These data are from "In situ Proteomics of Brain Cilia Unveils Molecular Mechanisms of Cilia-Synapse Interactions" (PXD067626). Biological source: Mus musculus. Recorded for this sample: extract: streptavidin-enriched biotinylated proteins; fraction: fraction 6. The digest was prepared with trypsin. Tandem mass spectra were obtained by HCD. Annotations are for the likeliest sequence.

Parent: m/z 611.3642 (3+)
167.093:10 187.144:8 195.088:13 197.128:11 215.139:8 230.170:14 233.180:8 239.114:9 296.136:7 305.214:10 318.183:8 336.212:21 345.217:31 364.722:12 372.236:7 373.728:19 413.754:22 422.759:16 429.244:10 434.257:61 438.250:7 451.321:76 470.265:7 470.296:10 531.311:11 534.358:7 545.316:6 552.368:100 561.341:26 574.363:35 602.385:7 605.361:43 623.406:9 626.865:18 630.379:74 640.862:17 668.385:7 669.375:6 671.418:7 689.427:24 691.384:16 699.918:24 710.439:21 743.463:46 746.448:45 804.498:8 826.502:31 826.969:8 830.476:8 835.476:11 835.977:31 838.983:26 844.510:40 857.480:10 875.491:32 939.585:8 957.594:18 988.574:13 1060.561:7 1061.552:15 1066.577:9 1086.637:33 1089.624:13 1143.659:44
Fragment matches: 451.321 [y1 +K(tmtpro)] | 552.368 [y2 +T] | 689.427 [y3 +H] | 345.217 [y3^2] | 746.448 [y4 +G] | 373.728 [y4^2] | 875.491 [y5 +E] | 438.250 [y5^2] | 988.574 [y6 +L] | 1089.624 [y7 +T] | 545.316 [y7^2] | 699.918 [y10^2 +PVI] | 434.257 [b1 +(tmtpro)-E] | 531.311 [b2 +P] | 630.379 [b3 +V] | 743.463 [b4 +I] | 844.510 [b5 +T] | 957.594 [b6 +L] | 1086.637 [b7 +E] | 1143.659 [b8 +G] | 640.862 [b9^2 +H] | 691.384 [b10^2 +T] | 534.358 [y2-H2O] | 671.418 [y3-H2O] | 336.212 [y3-H2O^2] | 364.722 [y4-H2O^2] | 857.480 [y5-H2O] | 429.244 [y5-H2O^2] | 826.502 [b5-H2O] | 939.585 [b6-H2O] | 602.385 [a3] | 605.361 [prec-H2O^3] | 167.093 [int(GH-CO)] | 187.144 [int(IT-CO)] | 195.088 [int(GH)] | 197.128 [int(PV)] | 215.139 [int(IT)] | 239.114 [int(HT)] | 296.136 [int(GHT)] | 305.214 [intact tag]
Peptide: (tmtpro)-EPVITLEGHTK(tmtpro)
Probability correct: 99%
Elemental formula: C70[13C]14H140N16[15N]4O24; Theoretical neutral mass: 1831.0700 Da; Explained intensity: 75%; Bond coverage: 10 of 10; Protein match: Coronin-1A (Coro1a, O89053); Location: 122-132; Precursor neutral mass: 1831.071 Da; Residues the ladder does not order: none